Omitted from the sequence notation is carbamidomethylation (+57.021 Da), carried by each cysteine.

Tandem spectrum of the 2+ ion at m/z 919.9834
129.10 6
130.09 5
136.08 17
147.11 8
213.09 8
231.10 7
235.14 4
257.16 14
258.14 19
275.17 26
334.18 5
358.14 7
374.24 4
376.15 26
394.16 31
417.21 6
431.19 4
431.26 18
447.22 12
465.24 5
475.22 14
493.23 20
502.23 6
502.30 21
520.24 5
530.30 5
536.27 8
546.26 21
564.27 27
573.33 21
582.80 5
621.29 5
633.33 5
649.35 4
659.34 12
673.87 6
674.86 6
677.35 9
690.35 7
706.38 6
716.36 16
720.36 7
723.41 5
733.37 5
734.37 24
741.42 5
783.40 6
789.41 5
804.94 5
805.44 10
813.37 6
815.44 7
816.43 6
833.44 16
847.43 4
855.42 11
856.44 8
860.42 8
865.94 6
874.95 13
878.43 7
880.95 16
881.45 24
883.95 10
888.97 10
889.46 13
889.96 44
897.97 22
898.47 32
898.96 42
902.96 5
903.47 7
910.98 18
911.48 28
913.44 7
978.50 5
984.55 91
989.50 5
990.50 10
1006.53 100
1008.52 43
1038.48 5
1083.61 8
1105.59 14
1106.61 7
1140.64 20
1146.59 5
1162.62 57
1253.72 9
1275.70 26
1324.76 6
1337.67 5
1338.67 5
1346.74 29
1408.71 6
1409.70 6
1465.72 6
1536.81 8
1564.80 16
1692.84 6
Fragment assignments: -
Shortlist: not identified

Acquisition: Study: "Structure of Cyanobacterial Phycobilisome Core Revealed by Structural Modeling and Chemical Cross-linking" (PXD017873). The material is from Synechocystis sp. PCC 6803 substr. GT-S. The study aims to model the structure of the cyanobacterial phycobilisome core and its coupling to the photosystems. Isolated phycobilisome core preparations were cross-linked with an isotope-coded cross-linker, and the cross-links were identified by mass spectrometry. The cross-link restraints were combined with homology modeling. Recorded for this sample: treatment: BS3 chemical cross-linking. Peptides were produced with trypsin as the protease. Acquired on Q Exactive HF.